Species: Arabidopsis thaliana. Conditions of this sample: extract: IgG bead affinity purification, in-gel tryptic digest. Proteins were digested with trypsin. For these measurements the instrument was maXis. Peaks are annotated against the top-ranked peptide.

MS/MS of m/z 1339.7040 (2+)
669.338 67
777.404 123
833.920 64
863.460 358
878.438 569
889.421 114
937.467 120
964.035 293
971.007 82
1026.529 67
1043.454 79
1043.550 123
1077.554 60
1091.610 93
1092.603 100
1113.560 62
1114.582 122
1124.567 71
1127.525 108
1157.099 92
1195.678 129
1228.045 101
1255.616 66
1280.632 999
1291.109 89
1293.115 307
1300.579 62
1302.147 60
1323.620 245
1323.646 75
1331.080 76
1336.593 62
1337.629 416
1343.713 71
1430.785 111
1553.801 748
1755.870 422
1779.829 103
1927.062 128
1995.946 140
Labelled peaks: y7 = 863.460; y8 +Y = 1026.529; y9 +S = 1113.560; b12 = 1195.678
Top candidate: LTVQAEVLNGAVLEQSYPVEYTVR, probability 0.60
Measured neutral mass: 2677.393 Da